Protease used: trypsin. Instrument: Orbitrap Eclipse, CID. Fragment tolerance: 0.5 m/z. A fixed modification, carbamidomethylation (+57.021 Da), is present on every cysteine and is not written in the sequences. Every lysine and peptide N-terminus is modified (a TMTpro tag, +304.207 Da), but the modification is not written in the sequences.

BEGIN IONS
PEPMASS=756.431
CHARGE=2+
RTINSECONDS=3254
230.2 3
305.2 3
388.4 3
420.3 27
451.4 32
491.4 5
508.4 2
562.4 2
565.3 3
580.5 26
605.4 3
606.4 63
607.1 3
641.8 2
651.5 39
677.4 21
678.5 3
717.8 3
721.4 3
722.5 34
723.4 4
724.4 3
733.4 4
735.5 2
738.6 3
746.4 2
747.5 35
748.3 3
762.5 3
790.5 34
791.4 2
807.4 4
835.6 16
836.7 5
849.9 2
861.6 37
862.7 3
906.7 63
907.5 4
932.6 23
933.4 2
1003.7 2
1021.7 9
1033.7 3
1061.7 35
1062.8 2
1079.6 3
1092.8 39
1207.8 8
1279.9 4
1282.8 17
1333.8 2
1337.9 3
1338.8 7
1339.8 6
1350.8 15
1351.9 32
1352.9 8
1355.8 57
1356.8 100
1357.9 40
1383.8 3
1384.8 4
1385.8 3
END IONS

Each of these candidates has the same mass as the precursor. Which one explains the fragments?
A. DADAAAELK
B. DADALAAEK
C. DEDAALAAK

It's B: DADALAAEK. b and y ion matches: 11 for A, 16 for B and 5 for C.

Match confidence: confident, 99%
Peak annotations:
420.3  b1
451.4  y1
491.4  b2
562.4  y2-H2O
580.5  y2
606.4  b3
651.5  y3
677.4  b4
678.5  b4 isotope
722.5  y4
723.4  y4 isotope
747.5  precursor-H2O++
762.5  a5
790.5  b5
791.4  b5 isotope
835.6  y5
836.7  y5 isotope
861.6  b6
862.7  b6 isotope
906.7  y6
907.5  y6 isotope
932.6  b7
933.4  b7 isotope
1003.7  y7-H2O
1021.7  y7
1033.7  a8
1061.7  b8
1062.8  b8 isotope
1092.8  y8